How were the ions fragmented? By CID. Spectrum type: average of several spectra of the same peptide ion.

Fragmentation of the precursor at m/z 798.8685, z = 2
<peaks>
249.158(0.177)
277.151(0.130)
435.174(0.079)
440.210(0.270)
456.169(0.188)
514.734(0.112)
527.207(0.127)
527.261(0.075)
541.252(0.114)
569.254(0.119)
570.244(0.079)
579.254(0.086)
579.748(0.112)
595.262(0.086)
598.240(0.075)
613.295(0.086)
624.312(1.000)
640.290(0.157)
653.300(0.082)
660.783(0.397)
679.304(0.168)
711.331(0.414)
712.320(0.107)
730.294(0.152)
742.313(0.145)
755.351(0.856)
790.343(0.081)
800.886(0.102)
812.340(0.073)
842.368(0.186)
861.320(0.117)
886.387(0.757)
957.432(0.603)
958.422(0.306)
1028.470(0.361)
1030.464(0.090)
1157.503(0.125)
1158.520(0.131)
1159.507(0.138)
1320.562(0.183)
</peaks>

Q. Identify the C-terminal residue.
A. Residue: arginine (R).

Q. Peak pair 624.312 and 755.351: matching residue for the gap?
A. The match is methionine (M): gap 131.039, residue mass 131.040.

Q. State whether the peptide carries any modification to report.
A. No, nothing to report.

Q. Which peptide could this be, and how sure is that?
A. LYYEAAMMPSHQR (near certain)

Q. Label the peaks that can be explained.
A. 527.26: y4, 624.31: y5, 755.35: y6, 886.39: y7, 957.43: y8, 1028.47: y9, 514.73: y9++, 579.25: y10++, 1320.56: y11, 660.78: y11++, 742.31: y12++, 277.15: b2, 440.21: b3, 569.25: b4, 640.29: b5, 711.33: b6, 842.37: b7, 1157.50: b10, 570.24: y10-H2O++, 249.16: a2, 541.25: a4, 790.34: p-NH3++, 456.17: int YYE, 527.21: int YYEA, 579.75: y10++ iso1, 958.42: y8 iso1, 1158.52: b10 iso1, 1159.51: b10 iso2